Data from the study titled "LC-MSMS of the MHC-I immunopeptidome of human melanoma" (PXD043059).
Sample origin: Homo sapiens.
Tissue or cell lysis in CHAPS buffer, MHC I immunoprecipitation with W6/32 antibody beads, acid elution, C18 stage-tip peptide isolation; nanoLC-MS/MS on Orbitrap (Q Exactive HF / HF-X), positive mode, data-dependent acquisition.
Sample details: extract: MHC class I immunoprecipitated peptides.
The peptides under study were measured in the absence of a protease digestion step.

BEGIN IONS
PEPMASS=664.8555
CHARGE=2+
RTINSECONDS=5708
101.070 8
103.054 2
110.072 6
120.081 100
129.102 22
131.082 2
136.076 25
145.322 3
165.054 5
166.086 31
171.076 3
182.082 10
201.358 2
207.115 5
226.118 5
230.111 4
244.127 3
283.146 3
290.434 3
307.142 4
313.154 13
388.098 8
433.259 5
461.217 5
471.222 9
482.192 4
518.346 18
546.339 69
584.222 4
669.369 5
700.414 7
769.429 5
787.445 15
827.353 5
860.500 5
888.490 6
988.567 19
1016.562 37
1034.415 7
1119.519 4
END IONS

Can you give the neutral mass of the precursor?
Result 1327.696 Da; calc: (m/z − 1.00728) × 2.

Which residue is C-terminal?
F (phenylalanine).

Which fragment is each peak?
[(166.086, "y1"), (313.154, "y2"), (433.259, "b3"), (546.339, "b4"), (700.414, "b6"), (787.445, "b7"), (888.490, "b8"), (769.429, "b7-H2O"), (518.346, "a4"), (860.500, "a8"), (230.111, "internal-TQ"), (471.222, "internal-PGSTQ"), (101.070, "imm. Q"), (120.081, "imm. F"), (136.076, "imm. Y")]

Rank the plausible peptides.
1. RYLLPGSTQFF (confidence 99%)

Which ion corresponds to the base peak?
m/z 120.081: imm. F, the immonium ion of phenylalanine.

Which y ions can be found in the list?
y1 and y2.